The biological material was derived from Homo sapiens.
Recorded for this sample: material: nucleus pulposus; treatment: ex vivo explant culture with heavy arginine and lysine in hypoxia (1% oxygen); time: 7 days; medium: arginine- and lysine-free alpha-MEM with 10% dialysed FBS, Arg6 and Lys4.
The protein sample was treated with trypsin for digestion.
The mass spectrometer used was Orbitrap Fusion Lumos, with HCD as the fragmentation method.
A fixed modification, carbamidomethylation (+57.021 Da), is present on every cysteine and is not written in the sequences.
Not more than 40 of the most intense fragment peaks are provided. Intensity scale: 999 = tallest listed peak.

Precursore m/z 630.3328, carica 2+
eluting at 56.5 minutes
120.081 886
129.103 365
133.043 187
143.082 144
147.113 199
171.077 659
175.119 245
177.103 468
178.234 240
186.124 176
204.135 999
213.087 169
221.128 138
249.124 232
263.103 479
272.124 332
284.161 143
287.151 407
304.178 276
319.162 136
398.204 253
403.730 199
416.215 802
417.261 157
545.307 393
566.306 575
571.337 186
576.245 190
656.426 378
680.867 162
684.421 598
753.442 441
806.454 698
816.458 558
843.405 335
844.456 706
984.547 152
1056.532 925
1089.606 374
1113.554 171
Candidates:
#1 FRIPGLCPDGK - 0.99
Modified residues: only the fixed ones
Chemical formula: C56H90N16O15S
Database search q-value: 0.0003
Protein match: Cartilage intermediate layer protein 1 (CILP, O75339)
Position in protein: 262-272
Organism: Homo sapiens
Order not shown by the fragments: F1-R2, P4-G5
Explained peaks:
* 147.11 = y1
* 204.14 = y2
* 319.16 = y3
* 416.22 = y4
* 576.25 = y5
* 843.41 = y8
* 304.18 = b2
* 417.26 = b3
* 571.34 = b5
* 684.42 = b6
* 844.46 = b7
* 1056.53 = b9
* 1113.55 = b10
* 129.10 = y1-18
* 186.12 = y2-18
* 398.20 = y4-18
* 287.15 = b2-17
* 656.43 = a6
* 816.46 = a7
* 213.09 = internal PD
* 120.08 = immonium F
* 133.04 = immonium C(cam)